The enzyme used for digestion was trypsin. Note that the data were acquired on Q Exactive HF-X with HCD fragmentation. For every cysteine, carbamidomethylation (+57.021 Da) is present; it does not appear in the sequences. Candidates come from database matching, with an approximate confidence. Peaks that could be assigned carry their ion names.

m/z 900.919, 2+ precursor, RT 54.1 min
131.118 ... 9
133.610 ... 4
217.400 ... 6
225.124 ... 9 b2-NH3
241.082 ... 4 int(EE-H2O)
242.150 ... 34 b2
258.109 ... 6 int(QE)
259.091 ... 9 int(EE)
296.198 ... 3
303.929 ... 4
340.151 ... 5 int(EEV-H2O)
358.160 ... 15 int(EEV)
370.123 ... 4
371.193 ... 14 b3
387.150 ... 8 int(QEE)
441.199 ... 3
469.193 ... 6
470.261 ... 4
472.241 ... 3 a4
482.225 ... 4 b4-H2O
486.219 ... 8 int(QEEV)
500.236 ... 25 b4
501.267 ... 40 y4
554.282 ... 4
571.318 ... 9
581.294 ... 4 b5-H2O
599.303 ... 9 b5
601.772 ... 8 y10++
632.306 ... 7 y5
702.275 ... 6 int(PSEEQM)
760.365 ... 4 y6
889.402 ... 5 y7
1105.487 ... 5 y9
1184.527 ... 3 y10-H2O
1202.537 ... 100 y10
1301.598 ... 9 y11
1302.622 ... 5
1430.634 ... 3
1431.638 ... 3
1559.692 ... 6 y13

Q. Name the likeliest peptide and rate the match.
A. LQEEVPSEEQMPQEK, probability 0.99

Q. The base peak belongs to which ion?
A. The peak at m/z 1202.537 is y10: the last 10 residues (PSEEQMPQEK), charge 1+.

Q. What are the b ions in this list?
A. b2, b3, b4 and b5.